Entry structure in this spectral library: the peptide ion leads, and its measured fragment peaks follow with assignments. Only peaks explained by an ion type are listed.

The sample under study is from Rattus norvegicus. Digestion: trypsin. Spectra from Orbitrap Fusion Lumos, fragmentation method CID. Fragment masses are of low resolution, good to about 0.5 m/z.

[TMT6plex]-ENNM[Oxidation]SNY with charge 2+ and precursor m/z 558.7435
296.13  29 y2
383.25  25 y3
445.29  27 a2
529.99  27 y4
549.91  999 parent-H2O++
587.27  22 b3
734.26  86 b4
741.32  44 y6-NH3
821.30  69 b5
935.32  88 b6
Confidence: 98%

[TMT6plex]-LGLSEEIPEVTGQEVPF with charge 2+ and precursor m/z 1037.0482
729.44  32 b5
777.38  62 y7
840.44  351 b6-H2O
953.50  33 b7-H2O
971.60  999 b7
1102.57  490 y10
1103.59  388 y10 isotope
1296.78  249 b10
1397.84  62 b11
1454.95  29 b12
1713.01  46 y16-H2O
1811.02  424 b15
Confidence: 99%

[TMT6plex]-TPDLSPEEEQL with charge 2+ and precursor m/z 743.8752
260.18  78 y2
331.26  205 b1
543.33  288 b3
656.35  999 b4
657.47  87 b4 isotope
727.37  280 y6-NH3
734.88  868 parent-H2O++
814.41  75 y7-NH3
831.35  343 y7
969.50  285 b7
1098.59  593 b8
1156.55  193 y10
1227.65  434 b9
Confidence: 99%

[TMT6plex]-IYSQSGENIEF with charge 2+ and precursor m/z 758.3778
277.20  157 y2-H2O
295.12  95 y2
343.26  37 b1
408.23  27 y3
506.28  153 b2
522.28  45 y4
593.42  58 b3
721.36  169 b4
722.21  27 b4 isotope
749.50  265 parent-H2O++
795.37  84 y7
808.42  67 b5
865.42  30 b6
923.37  38 y8
994.49  289 b7
1010.44  65 y9
1108.45  154 b8
1173.58  52 y10
1221.70  999 b9
1222.72  50 b9 isotope
Confidence: 99%

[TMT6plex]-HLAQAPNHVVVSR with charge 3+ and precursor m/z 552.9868
175.19  32 y1
262.20  38 y2
276.21  47 b3++
340.26  457 b4++
348.85  140 y6++
361.24  82 y3
367.25  129 b1
375.79  259 b5++
405.74  55 y7++
454.36  584 y8++
460.26  556 y4
461.16  65 y4 isotope
480.27  214 b2
489.94  222 y9++
545.30  94 y10-NH3++ or y10-H2O++
547.27  999 parent-H2O+++
559.35  255 y5
560.39  32 y5 isotope
599.43  276 b9++
646.00  91 y12++
648.97  218 b10++
679.40  231 b4
680.31  33 b4 isotope
696.42  188 y6
697.31  44 y6 isotope
698.46  94 b11++
741.87  79 b12++
750.50  700 b5
751.48  203 b5 isotope
810.44  118 y7
907.52  408 y8
908.49  112 y8 isotope
961.54  95 b7
962.54  46 b7 isotope
978.51  77 y9
979.55  37 y9 isotope
Confidence: 99%